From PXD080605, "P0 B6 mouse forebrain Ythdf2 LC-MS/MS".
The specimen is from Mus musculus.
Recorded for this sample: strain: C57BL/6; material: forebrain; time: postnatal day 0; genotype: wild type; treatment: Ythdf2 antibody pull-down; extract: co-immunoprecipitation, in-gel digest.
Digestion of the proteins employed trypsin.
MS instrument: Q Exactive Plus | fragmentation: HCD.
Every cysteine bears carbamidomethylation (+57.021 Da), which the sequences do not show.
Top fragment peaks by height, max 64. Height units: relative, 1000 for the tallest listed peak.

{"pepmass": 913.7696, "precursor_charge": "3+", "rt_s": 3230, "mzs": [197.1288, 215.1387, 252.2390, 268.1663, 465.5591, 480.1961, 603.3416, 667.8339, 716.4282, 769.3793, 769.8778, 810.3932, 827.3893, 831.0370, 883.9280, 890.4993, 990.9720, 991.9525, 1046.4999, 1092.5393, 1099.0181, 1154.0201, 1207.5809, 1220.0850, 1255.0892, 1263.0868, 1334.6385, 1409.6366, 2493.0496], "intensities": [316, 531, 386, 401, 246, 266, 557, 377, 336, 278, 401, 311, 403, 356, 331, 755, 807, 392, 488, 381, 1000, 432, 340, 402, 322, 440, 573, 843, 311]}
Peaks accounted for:
- 197.1288: b2-H2O
- 215.1387: b2
- 603.3416: y5
- 716.4282: y6
- 769.3793: y14(2+)
- 769.8778: y14(2+)+i
- 890.4993: y8
- 990.9720: y19(2+)
- 1046.4999: y20-NH3(2+)
- 1092.5393: y10
- 1154.0201: y22-NH3(2+)
- 1207.5809: y11
- 1263.0868: y24(2+)
- 1409.6366: y13
Candidates, best first:
1) LTSNQSQGSALDKSDDSDSSLSEVLR	90%
Modified residues: none
Calculated monoisotopic mass: 2738.2842 Da
Mass error: +1.0 ppm
Explained intensity: 53%
Neutral mass: 2738.287 Da